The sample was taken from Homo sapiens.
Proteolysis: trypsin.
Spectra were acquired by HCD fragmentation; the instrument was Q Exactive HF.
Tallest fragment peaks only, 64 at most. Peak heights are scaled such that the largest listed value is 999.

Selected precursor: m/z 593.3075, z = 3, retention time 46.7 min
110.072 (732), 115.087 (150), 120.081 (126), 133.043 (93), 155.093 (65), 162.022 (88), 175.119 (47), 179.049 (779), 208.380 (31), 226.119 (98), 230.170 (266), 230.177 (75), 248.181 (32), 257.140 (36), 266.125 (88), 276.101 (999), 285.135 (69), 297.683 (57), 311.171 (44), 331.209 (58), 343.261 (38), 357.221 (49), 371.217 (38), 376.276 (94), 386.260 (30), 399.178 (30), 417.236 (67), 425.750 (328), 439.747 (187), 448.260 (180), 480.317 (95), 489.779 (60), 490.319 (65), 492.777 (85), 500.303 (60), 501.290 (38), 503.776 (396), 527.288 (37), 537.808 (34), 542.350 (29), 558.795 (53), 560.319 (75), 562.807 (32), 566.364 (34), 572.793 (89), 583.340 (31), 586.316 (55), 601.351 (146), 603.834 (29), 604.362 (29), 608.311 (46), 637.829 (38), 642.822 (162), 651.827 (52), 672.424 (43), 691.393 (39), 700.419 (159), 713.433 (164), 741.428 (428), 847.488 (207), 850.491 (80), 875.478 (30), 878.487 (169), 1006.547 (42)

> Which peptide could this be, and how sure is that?
[+229.1629]-LHNFHQLSAPQPC[+57.0215]
Match confidence: 99%

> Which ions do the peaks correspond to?
y2+ 276.10
y1+ 179.05
imm(H) 110.07
b4+ 741.43
b6++ 503.78
cleaved tag 230.17
b5++ 439.75
b5+ 878.49
a4+ 713.43
imm(F) 120.08
PQ internal 226.12
b2+ 480.32
imm(C(cam)) 133.04
HQ internal 266.13
a5+ 850.49
b7++ 560.32
FH internal 285.14
b3++ 297.68
b6+ 1006.55
b4++ 371.22
FH-CO internal 257.14
a3+ 566.36
HNF internal 399.18
b8++ 603.83